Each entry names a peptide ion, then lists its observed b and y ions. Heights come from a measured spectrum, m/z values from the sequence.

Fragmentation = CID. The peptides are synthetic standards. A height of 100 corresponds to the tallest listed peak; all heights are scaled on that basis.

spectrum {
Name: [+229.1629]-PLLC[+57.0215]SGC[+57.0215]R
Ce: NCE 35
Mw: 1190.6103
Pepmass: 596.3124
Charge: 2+
m=175.119 i=3 "y_1"
m=376.663 i=9 "y_6++"
m=392.171 i=2 "y_3"
m=433.205 i=2 "y_7++"
m=440.307 i=15 "b_2"
m=479.203 i=5 "y_4"
m=553.391 i=100 "b_3"
m=639.234 i=11 "y_5"
m=713.422 i=13 "b_4"
m=752.318 i=14 "y_6"
m=800.454 i=7 "b_5"
m=857.475 i=8 "b_6"
m=865.402 i=5 "y_7"
m=1017.506 i=10 "b_7"
}

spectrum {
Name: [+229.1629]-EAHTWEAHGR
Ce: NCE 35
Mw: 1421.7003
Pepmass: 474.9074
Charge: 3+
m=175.119 i=6 "y_1"
m=185.103 i=2 "y_3++"
m=220.622 i=3 "y_4++"
m=232.140 i=10 "y_2"
m=284.158 i=28 "b_3++"
m=285.143 i=9 "y_5++"
m=334.682 i=61 "b_4++"
m=359.213 i=22 "b_1"
m=369.199 i=29 "y_3"
m=378.183 i=20 "y_6++"
m=427.722 i=23 "b_5++"
m=428.707 i=85 "y_7++"
m=430.250 i=19 "b_2"
m=440.236 i=63 "y_4"
m=492.243 i=30 "b_6++"
m=497.236 i=2 "y_8++"
m=527.761 i=21 "b_7++"
m=532.755 i=16 "y_9++"
m=567.309 i=65 "b_3"
m=569.279 i=100 "y_5"
m=596.291 i=7 "b_8++"
m=624.802 i=15 "b_9++"
m=668.357 i=17 "b_4"
m=755.358 i=46 "y_6"
m=854.436 i=2 "b_5"
m=856.406 i=12 "y_7"
m=983.478 i=1 "b_6"
m=1054.516 i=1 "b_7"
}

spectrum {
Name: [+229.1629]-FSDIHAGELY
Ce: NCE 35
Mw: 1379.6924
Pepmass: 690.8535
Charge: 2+
m=295.165 i=2 "y_2"
m=415.224 i=15 "b_5++"
m=450.742 i=11 "b_6++"
m=479.253 i=10 "b_7++"
m=543.775 i=100 "b_8++"
m=552.266 i=2 "y_5"
m=579.298 i=46 "b_3"
m=600.317 i=76 "b_9++"
m=692.382 i=1 "b_4"
m=802.409 i=17 "y_7"
m=829.441 i=15 "b_5"
m=900.478 i=5 "b_6"
m=957.499 i=1 "b_7"
m=1004.468 i=1 "y_9"
m=1086.542 i=1 "b_8"
}

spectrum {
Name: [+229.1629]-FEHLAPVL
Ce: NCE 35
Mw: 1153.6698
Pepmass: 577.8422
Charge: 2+
m=231.170 i=3 "y_2"
m=328.223 i=61 "y_3"
m=378.716 i=12 "b_4++"
m=399.260 i=13 "y_4"
m=414.234 i=46 "b_5++"
m=462.761 i=34 "b_6++"
m=506.281 i=3 "b_2"
m=512.344 i=46 "y_5"
m=643.340 i=14 "b_3"
m=756.424 i=30 "b_4"
m=827.461 i=100 "b_5"
}

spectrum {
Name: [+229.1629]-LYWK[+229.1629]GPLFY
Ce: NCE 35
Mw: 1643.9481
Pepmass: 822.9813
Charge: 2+
m=329.150 i=3 "y_2"
m=343.254 i=14 "b_1"
m=442.234 i=2 "y_3"
m=477.287 i=6 "y_6++"
m=506.318 i=16 "b_2"
m=525.331 i=27 "b_4++"
m=539.286 i=3 "y_4"
m=553.842 i=22 "b_5++"
m=570.326 i=11 "y_7++"
m=596.308 i=6 "y_5"
m=602.368 i=8 "b_6++"
m=651.858 i=1 "y_8++"
m=658.910 i=82 "b_7++"
m=692.397 i=11 "b_3"
m=732.444 i=100 "b_8++"
m=953.566 i=19 "y_6"
m=1049.655 i=11 "b_4"
m=1106.676 i=6 "b_5"
m=1139.645 i=18 "y_7"
m=1203.729 i=1 "b_6"
m=1302.708 i=23 "y_8"
}

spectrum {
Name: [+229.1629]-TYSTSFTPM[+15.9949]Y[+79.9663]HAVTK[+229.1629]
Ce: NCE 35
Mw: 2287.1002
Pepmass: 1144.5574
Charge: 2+
m=331.218 i=1 "b_1"
m=376.276 i=22 "y_1"
m=477.323 i=40 "y_2"
m=494.281 i=11 "b_2"
m=576.392 i=18 "y_3"
m=581.313 i=9 "b_3"
m=636.306 i=3 "y_8++"
m=647.429 i=25 "y_4"
m=682.361 i=17 "b_4"
m=686.830 i=2 "y_9++"
m=769.393 i=25 "b_5"
m=784.488 i=19 "y_5"
m=803.881 i=4 "y_11++"
m=821.347 i=3 "b_11++"
m=854.404 i=3 "y_12++"
m=897.920 i=4 "y_13++"
m=906.399 i=6 "b_13++"
m=916.461 i=57 "b_6"
m=956.923 i=4 "b_14++"
m=979.452 i=10 "y_14++"
m=1017.509 i=100 "b_7"
m=1027.517 i=12 "y_6"
m=1114.562 i=40 "b_8"
m=1174.553 i=14 "y_7"
m=1261.597 i=6 "b_9"
m=1271.606 i=57 "y_8"
m=1372.653 i=33 "y_9"
m=1504.627 i=4 "b_10"
m=1519.722 i=7 "y_10"
m=1606.754 i=13 "y_11"
m=1641.686 i=6 "b_11"
m=1707.802 i=2 "y_12"
m=1712.723 i=6 "b_12"
m=1794.833 i=8 "y_13"
m=1811.791 i=9 "b_13"
m=1957.897 i=3 "y_14"
}

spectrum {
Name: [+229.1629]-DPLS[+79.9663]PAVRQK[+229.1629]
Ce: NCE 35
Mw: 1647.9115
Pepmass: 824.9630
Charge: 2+
m=345.197 i=17 "b_1"
m=376.276 i=3 "y_1"
m=464.301 i=4 "y_6++"
m=504.334 i=2 "y_2"
m=555.334 i=2 "b_3"
m=573.299 i=1 "b_8++"
m=604.342 i=100 "y_8++"
m=637.329 i=1 "b_9++"
m=652.868 i=21 "y_9++"
m=660.435 i=8 "y_3"
m=759.504 i=3 "y_4"
m=890.422 i=1 "b_6"
m=927.594 i=38 "y_6"
m=989.491 i=5 "b_7"
m=1145.592 i=1 "b_8"
m=1207.676 i=10 "y_8"
m=1273.650 i=1 "b_9"
m=1304.729 i=12 "y_9"
}

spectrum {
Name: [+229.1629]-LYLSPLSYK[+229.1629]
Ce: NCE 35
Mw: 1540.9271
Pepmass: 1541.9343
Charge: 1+
m=506.318 i=14 "b_2"
m=539.339 i=11 "y_2"
m=619.402 i=23 "b_3"
m=626.371 i=24 "y_3"
m=706.434 i=42 "b_4"
m=739.455 i=3 "y_4"
m=803.486 i=2 "b_5"
m=836.508 i=100 "y_5"
m=916.570 i=29 "b_6"
m=923.540 i=47 "y_6"
m=1003.603 i=31 "b_7"
m=1036.624 i=25 "y_7"
m=1166.666 i=19 "b_8"
m=1199.687 i=54 "y_8"
}

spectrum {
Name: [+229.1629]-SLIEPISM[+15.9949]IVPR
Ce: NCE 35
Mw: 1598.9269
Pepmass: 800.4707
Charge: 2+
m=430.286 i=2 "b_2"
m=543.370 i=2 "b_3"
m=672.413 i=4 "b_4"
m=769.466 i=100 "b_5"
m=928.528 i=2 "y_8"
m=1057.571 i=1 "y_9"
}

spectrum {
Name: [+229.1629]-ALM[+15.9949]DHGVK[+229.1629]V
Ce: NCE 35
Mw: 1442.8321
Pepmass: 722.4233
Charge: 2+
m=301.207 i=7 "b_1"
m=414.291 i=10 "b_2"
m=475.344 i=15 "y_2"
m=515.781 i=2 "y_7++"
m=561.327 i=4 "b_3"
m=572.323 i=4 "y_8++"
m=574.413 i=5 "y_3"
m=631.434 i=31 "y_4"
m=663.884 i=35 "b_8++"
m=676.354 i=61 "b_4"
m=768.493 i=100 "y_5"
m=813.413 i=7 "b_5"
m=870.434 i=2 "b_6"
m=883.520 i=8 "y_6"
m=969.503 i=7 "b_7"
m=1030.555 i=5 "y_7"
m=1143.639 i=4 "y_8"
}

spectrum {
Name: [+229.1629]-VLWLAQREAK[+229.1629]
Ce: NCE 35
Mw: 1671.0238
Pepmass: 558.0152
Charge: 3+
m=329.239 i=27 "b_1"
m=366.732 i=5 "y_4++"
m=376.276 i=27 "y_1"
m=430.761 i=8 "y_5++"
m=442.323 i=27 "b_2"
m=447.313 i=43 "y_2"
m=466.280 i=11 "y_6++"
m=522.822 i=14 "y_7++"
m=548.845 i=32 "b_7++"
m=576.355 i=41 "y_3"
m=613.366 i=19 "b_8++"
m=615.861 i=35 "y_8++"
m=628.402 i=35 "b_3"
m=648.885 i=14 "b_9++"
m=672.404 i=100 "y_9++"
m=741.486 i=43 "b_4"
m=812.523 i=24 "b_5"
m=940.582 i=8 "b_6"
}

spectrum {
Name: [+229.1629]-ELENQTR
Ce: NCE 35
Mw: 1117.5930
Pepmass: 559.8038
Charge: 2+
m=175.119 i=18 "y_1"
m=259.638 i=9 "y_4++"
m=276.167 i=7 "y_2"
m=359.213 i=44 "b_1"
m=380.701 i=2 "y_6++"
m=404.225 i=9 "y_3"
m=472.297 i=48 "b_2"
m=518.268 i=93 "y_4"
m=601.339 i=100 "b_3"
m=647.311 i=23 "y_5"
m=715.382 i=36 "b_4"
m=760.395 i=66 "y_6"
m=843.441 i=44 "b_5"
m=944.489 i=40 "b_6"
}

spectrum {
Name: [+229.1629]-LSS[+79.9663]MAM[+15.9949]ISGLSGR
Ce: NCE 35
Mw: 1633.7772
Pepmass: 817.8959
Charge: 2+
m=319.172 i=6 "y_3"
m=343.254 i=20 "b_1"
m=345.201 i=22 "y_7++"
m=430.286 i=13 "b_2"
m=432.257 i=2 "y_4"
m=454.237 i=2 "y_9++"
m=489.278 i=14 "y_5"
m=576.310 i=22 "y_6"
m=597.285 i=1 "b_3"
m=603.256 i=2 "y_11++"
m=646.772 i=2 "y_12++"
m=689.394 i=14 "y_7"
m=728.325 i=100 "b_4"
m=799.362 i=33 "b_5"
m=836.429 i=9 "y_8"
m=907.467 i=11 "y_9"
m=946.398 i=11 "b_6"
m=1038.507 i=29 "y_10"
m=1059.482 i=9 "b_7"
m=1146.514 i=3 "b_8"
m=1203.535 i=3 "b_9"
m=1205.505 i=4 "y_11"
m=1292.537 i=8 "y_12"
m=1316.619 i=6 "b_10"
m=1403.651 i=1 "b_11"
m=1460.673 i=3 "b_12"
}

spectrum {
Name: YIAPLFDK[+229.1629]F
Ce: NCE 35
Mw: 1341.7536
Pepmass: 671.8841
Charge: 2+
m=277.155 i=9 "b_2"
m=348.192 i=8 "b_3"
m=393.223 i=3 "y_4++"
m=445.245 i=2 "b_4"
m=449.765 i=1 "y_5++"
m=498.292 i=100 "y_6++"
m=523.344 i=8 "y_2"
m=533.810 i=63 "y_7++"
m=558.329 i=8 "b_5"
m=589.345 i=30 "b_8++"
m=590.352 i=17 "y_8++"
m=638.371 i=10 "y_3"
m=705.397 i=6 "b_6"
m=785.440 i=13 "y_4"
m=820.424 i=2 "b_7"
m=898.524 i=3 "y_5"
m=995.576 i=34 "y_6"
m=1066.613 i=12 "y_7"
}